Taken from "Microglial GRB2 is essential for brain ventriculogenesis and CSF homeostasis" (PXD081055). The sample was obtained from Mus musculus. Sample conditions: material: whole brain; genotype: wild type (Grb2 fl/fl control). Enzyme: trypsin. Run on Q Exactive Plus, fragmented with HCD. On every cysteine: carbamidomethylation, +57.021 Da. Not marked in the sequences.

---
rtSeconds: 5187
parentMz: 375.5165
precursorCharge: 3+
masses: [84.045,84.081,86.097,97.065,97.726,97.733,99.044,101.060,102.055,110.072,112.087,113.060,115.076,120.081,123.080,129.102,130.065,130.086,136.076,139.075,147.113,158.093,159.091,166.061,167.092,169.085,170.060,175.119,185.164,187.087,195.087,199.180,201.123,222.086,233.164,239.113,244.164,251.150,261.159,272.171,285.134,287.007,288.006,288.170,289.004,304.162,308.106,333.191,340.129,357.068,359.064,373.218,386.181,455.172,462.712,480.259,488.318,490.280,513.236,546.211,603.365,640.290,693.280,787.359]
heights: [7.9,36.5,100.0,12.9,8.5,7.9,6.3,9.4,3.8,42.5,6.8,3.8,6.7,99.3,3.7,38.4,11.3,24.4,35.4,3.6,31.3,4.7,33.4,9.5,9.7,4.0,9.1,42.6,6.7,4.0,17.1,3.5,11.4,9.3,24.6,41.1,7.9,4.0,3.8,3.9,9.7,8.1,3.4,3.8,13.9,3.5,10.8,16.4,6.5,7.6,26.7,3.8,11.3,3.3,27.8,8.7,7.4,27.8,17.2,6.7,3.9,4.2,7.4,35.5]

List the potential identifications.
1. VTHFCFWK: 0.99

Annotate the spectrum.
84.081  immonium K-NH3
110.072  immonium H
120.081  immonium F
129.102  y1-H2O
130.086  y1-NH3
147.113  y1
159.091  immonium W
201.123  b2
333.191  y2
386.181  internal THF
455.172  internal FCF
462.712  y6^2+
480.259  y3
513.236  y7^2+
546.211  internal THFC
640.290  y4
787.359  y5

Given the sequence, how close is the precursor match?
The m/z calculates to 375.5164, so the error is +0.3 ppm.